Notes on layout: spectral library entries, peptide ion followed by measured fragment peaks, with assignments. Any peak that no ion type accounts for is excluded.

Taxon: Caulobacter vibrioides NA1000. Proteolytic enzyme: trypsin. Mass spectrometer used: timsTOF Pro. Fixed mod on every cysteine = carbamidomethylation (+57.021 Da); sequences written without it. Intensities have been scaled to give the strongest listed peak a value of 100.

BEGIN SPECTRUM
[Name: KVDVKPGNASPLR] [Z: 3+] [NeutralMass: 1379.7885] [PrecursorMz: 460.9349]
#mass Abundance Annotation
325.182 3 b3-H2O
326.169 2 b3-NH3
385.253 8 y3
455.261 8 b9^2+
472.287 13 y4
538.304 4 b11-H2O^2+
543.323 11 y5
570.358 4 b5
577.316 10 y11^2+
657.369 13 y6
697.366 3 y7-NH3
707.411 3 b7-NH3
714.387 24 y7
811.442 100 y8
892.482 3 b9-NH3
939.537 21 y9
1038.595 11 y10
1252.699 17 y12
END SPECTRUM
Confidence in the match: 99%

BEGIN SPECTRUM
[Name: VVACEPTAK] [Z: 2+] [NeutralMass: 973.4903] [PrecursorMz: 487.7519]
#mass Abundance Annotation
270.144 2 internal-PTA
319.195 3 y3
398.238 6 y4-H2O
416.247 40 y4
545.290 13 y5
705.325 25 y6
757.343 4 b7
776.359 100 y7
875.430 20 y8
END SPECTRUM
Confidence in the match: 99%